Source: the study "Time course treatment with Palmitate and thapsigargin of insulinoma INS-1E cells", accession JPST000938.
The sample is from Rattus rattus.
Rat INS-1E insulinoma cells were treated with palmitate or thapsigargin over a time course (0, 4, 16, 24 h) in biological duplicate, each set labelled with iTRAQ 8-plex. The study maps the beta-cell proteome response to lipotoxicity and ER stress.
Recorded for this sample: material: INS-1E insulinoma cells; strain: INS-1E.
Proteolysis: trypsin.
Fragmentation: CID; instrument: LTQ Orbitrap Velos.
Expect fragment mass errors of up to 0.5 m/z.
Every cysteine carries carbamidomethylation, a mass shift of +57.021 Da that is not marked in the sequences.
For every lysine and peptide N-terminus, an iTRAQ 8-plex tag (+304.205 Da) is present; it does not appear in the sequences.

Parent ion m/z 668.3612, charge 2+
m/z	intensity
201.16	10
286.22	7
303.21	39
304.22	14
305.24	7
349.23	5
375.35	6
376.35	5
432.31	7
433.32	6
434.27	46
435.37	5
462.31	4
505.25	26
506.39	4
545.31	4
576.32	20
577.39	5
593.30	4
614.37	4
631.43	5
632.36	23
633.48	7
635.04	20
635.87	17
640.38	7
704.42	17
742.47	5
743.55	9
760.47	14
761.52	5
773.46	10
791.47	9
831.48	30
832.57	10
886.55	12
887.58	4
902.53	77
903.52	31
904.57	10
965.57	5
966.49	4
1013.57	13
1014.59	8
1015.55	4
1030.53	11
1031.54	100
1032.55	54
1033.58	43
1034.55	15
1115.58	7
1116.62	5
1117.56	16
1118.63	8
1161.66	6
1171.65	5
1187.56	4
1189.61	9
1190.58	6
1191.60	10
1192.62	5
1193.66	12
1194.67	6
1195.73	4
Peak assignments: 303.21 y2 +QR, 432.31 y3 +E, 545.31 y4 +I, 632.36 y5 +S, 760.47 y6 +Q, 831.48 y7 +A, 902.53 y8 +A, 434.27 b1 +E, 505.25 b2 +A, 576.32 b3 +A, 704.42 b4 +Q, 791.47 b5 +S, 904.57 b6 +I, 1161.66 b8 +EQ, 286.22 y2-17, 614.37 y5-18, 742.47 y6-18, 773.46 b5-18, 886.55 b6-18, 435.37 b1 isotope, 506.39 b2 isotope, 577.39 b3 isotope, 633.48 y5 isotope, 761.52 y6 isotope, 832.57 y7 isotope, 903.52 y8 isotope
Best candidate: EAAQSIEQR, very strong
Modifications: only the fixed ones | Molecular formula: C48[13C]7H94N17[15N]O20 | Error: -1.4 ppm | Backbone bonds with an ion: 8 of 8 | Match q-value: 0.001 | Precursor neutral mass: 1334.708 Da | Residues whose order the peaks leave open: none